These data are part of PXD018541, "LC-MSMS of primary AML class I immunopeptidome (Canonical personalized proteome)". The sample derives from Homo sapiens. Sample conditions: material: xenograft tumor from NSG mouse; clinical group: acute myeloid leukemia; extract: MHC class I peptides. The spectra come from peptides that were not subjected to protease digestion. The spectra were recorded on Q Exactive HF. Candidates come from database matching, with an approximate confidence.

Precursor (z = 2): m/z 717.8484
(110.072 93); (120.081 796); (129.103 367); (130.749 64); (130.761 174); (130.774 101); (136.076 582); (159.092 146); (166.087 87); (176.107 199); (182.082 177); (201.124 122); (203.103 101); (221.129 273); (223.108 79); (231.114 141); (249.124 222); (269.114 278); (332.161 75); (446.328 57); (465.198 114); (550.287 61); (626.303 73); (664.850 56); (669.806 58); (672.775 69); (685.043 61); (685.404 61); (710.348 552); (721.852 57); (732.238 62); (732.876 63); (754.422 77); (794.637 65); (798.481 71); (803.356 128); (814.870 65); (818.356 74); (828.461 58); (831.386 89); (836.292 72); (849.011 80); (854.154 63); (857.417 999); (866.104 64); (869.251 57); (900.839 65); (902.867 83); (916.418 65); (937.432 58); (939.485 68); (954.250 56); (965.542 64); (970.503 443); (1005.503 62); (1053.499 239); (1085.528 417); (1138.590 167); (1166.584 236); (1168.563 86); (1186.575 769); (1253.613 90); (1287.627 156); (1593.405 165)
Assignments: 120.08 imm(F), 136.08 imm(Y), 182.08 y1, 201.12 internal-LS, 203.10 internal-TT, 221.13 a2, 231.11 b2-H2O, 249.12 b2, 269.11 y2, 332.16 b3-H2O, 465.20 b4, 710.35 y6, 857.42 y7, 970.50 y8, 1053.50 b9, 1085.53 y9, 1138.59 a10, 1166.58 b10, 1168.56 y10-H2O, 1186.58 y10, 1253.61 b11, 1287.63 y11
First choice: FTTDLFGRDLSY
How sure: 99%
Other contenders: none close
Elemental formula: C66H95N15O21; Error: -0.3 ppm; Explained intensity: 66%; Cleavages seen: 9 of 11; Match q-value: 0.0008; From protein: Heterogeneous nuclear ribonucleoprotein F (HNRNPF, P52597); Residues: 255-266; Species: Homo sapiens; Measured neutral mass: 1433.682 Da; Residues whose order the peaks leave open: G7-D9